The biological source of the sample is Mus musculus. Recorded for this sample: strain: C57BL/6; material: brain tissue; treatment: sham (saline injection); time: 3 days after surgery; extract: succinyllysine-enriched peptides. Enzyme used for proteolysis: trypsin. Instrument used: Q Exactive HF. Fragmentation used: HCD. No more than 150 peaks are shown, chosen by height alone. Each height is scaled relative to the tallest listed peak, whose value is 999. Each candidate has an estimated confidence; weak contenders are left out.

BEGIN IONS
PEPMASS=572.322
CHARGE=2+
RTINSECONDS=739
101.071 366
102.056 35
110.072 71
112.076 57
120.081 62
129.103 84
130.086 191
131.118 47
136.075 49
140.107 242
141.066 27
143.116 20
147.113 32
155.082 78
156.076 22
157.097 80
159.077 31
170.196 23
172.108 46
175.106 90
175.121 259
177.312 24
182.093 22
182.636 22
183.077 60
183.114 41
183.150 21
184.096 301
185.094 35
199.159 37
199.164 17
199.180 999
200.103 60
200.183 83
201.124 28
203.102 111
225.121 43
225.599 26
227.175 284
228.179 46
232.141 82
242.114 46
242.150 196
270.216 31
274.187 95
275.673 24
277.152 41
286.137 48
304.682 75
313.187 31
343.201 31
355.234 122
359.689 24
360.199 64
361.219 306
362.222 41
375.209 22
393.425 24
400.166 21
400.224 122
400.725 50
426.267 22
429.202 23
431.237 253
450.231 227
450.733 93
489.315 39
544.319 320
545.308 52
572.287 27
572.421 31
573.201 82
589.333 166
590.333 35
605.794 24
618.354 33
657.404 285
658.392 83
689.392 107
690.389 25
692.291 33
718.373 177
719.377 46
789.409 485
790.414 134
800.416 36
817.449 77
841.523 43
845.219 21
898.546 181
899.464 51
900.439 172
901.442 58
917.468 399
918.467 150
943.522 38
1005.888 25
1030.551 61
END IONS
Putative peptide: LLQAEK[+100.0160]SVR
Conf.: 99%
PTMs: succinylation on K6
Calculated mass: 1142.6295 Da
Explained intensity: 54%
Neutral mass: 1142.629 Da
Annotated peaks: 175.121: y_1 | 274.187: y_2 | 361.219: y_3 | 589.333: y_4 | 718.373: y_5 | 359.689: y_5(2+) | 789.409: y_6 | 917.468: y_7 | 1030.551: y_8 | 227.175: b_2 | 355.234: b_3 | 426.267: b_4 | 899.464: y_7-H2O | 900.439: y_7-NH3 | 450.231: y_7-H2O(2+) | 199.180: a_2 | 172.108: internal QA-CO | 200.103: internal QA | 242.150: internal LQ | 313.187: internal LQA | 101.071: imm Q | 102.056: imm E | 200.183: a_2 13C | 228.179: b_2 13C | 362.222: y_3 13C | 450.733: y_7-H2O(2+) 13C | 590.333: y_4 13C | 719.377: y_5 13C | 790.414: y_6 13C | 901.442: y_7-NH3 13C | 918.467: y_7 13C